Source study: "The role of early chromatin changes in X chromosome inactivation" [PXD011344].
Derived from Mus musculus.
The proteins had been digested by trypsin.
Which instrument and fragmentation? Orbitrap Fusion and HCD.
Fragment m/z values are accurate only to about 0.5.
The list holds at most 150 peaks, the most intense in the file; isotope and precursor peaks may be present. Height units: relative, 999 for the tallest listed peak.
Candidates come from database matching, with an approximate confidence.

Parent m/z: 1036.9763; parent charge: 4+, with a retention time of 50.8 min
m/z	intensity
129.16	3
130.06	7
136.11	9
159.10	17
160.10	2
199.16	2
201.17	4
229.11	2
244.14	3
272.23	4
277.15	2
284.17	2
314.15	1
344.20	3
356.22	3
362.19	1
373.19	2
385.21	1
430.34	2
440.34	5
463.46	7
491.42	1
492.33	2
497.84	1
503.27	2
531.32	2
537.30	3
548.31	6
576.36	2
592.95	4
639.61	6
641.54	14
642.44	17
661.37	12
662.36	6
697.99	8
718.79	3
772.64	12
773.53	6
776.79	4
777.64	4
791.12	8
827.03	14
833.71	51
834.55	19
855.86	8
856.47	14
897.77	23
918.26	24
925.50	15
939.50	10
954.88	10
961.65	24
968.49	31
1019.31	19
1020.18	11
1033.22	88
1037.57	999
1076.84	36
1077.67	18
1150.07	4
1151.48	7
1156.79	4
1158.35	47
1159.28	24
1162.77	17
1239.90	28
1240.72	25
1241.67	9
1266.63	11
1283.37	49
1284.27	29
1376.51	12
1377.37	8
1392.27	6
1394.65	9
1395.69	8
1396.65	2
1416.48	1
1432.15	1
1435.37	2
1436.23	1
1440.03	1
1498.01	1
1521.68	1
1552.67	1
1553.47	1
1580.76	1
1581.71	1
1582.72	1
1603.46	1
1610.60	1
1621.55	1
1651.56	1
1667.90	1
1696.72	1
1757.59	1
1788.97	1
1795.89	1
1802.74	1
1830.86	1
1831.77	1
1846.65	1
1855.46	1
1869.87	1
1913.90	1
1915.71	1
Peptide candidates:
1. FEDRIPTYEDQWSYYDDKQPYQPRPFENQHPR [99%]
Precursor error: -0.4 ppm; Matched intensity: 23%; Bond coverage: 18 of 31; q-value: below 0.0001
Fragment matches: 136.11 is Imm-Y, 159.10 is Imm-W, 272.23 is y2, 277.15 is b2, 430.34 is b7^2, 531.32 is b4-NH3, 537.30 is y4, 548.31 is b4, 576.36 is b9^2, 639.61 is y10^2, 661.37 is b5, 662.36 is b5 isotope, 697.99 is b11^2, 772.64 is y18^3, 791.12 is b12^2, 827.03 is y19^3, 833.71 is y13^2, 855.86 is y20^3, 897.77 is y14^2, 961.65 is y15^2, 1019.31 is y16^2, 1076.84 is y17^2, 1151.48 is b9, 1158.35 is y18^2, 1239.90 is y19^2, 1266.63 is b10, 1283.37 is y20^2, 1394.65 is b11, 1395.69 is b11 isotope